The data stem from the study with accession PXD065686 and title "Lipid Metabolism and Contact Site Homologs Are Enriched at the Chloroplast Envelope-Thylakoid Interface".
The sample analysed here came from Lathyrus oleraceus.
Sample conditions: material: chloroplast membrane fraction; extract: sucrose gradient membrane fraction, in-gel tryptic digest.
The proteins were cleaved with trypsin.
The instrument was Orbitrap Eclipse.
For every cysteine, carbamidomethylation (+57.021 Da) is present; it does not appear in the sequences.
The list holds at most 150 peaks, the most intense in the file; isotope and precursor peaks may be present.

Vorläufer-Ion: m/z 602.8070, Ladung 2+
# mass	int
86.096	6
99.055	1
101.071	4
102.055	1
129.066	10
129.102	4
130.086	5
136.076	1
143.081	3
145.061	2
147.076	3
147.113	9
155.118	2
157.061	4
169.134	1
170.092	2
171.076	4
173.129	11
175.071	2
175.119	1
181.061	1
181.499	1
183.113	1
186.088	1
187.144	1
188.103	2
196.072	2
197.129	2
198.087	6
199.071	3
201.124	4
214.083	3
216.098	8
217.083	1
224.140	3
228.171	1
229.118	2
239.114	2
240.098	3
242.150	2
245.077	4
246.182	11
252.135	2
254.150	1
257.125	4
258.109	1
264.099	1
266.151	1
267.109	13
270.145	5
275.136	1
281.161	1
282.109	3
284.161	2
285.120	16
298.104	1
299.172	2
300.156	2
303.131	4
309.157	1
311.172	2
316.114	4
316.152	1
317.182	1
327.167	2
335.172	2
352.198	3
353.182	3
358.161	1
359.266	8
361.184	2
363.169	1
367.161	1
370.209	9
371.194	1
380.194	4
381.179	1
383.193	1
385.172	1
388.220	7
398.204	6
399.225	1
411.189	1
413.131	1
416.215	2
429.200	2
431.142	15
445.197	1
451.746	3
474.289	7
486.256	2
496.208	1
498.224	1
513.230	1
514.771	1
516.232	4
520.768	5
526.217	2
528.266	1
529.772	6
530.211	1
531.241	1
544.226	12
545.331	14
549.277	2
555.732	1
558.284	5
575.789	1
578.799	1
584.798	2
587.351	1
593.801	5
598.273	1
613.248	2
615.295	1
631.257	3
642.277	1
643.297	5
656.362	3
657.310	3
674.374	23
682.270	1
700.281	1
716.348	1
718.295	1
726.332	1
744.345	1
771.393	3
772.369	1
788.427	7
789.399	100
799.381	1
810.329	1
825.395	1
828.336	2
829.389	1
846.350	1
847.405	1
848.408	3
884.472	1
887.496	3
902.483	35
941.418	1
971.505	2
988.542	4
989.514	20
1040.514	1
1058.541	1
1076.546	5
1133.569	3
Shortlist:
#1 AGSSIDEADIVK 0.99
Elemental formula: C50H85N13O21
Mass error: +1.0 ppm
Intensity explained: 69%
Protein's organism: Pisum sativum
Stretches of unproven order: none
Matched peaks: {"789.399": "y7", "902.483": "y8", "674.374": "y6", "989.514": "y9", "285.120": "b4-18", "431.142": "internal DEAD", "545.331": "y5", "173.129": "internal SI-28", "246.182": "y2", "129.066": "b2", "147.113": "y1", "216.098": "b3", "359.266": "y3", "474.289": "y4", "388.220": "a5", "86.096": "L/I immonium", "198.087": "b3-18", "398.204": "b5-18", "529.772": "y10-18(2+)", "558.284": "y11-18(2+)", "1076.546": "y10", "130.086": "y1-17", "593.801": "p-18(2+)", "129.102": "y1-18", "157.061": "internal SS-18", "101.071": "a2", "303.131": "b4", "316.114": "internal DEA", "245.077": "internal DE", "201.124": "internal SI", "771.393": "y7-18", "451.746": "y8(2+)", "1133.569": "y11", "147.076": "internal SS-28", "656.362": "y6-18", "175.071": "internal SS", "229.118": "internal ID", "429.200": "internal IDEA", "828.336": "b9-18", "971.505": "y9-18", "145.061": "internal GS", "188.103": "a3", "300.156": "internal ADI", "486.256": "y9-18(2+)", "416.215": "b5", "846.350": "b9", "513.230": "b6-18", "298.104": "internal DEA-18", "642.277": "b7-18", "316.152": "internal SID", "228.171": "y2-18", "1058.541": "y10-18", "183.113": "internal SI-18", "941.418": "b10-18", "358.161": "internal IDE", "531.241": "b6", "772.369": "y7-17", "445.197": "internal SIDE", "399.225": "internal ADIV", "884.472": "y8-18", "102.055": "E immonium", "217.083": "internal DE-28", "275.136": "a4"}